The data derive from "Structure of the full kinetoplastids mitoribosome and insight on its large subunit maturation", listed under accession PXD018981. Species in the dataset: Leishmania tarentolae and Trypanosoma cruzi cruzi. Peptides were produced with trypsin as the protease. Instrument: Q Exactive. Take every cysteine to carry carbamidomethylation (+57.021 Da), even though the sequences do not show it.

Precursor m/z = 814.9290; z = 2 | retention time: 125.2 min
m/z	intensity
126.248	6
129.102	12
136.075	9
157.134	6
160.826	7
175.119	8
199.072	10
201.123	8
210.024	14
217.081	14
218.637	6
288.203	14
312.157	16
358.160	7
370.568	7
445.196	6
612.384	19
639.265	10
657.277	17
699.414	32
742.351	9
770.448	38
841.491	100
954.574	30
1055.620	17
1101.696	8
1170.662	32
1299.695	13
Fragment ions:
m/z 175.119: y_1
m/z 199.072: b_2-H2O
m/z 201.123: int(SL)
m/z 217.081: b_2
m/z 288.203: y_2
m/z 312.157: b_3-H2O
m/z 358.160: int(LED)
m/z 445.196: int(SLED)
m/z 612.384: y_6
m/z 657.277: b_6-H2O
m/z 699.414: y_7
m/z 770.448: y_8
m/z 841.491: y_9
m/z 954.574: y_10
m/z 1055.620: y_11
m/z 1170.662: y_12
m/z 1299.695: y_13
Best candidate: ESLEDTIAASGPAVLR
Match confidence: 0.99
Chemical formula: C69H117N19O26
Calculated mass: 1627.8417 Da
Precursor mass error: +1.1 ppm
Share of listed intensity explained: 80%
Backbone bonds with an ion: 11 of 15
Measured neutral mass: 1627.843 Da
Order not shown by the fragments: E1-S2, G11-V14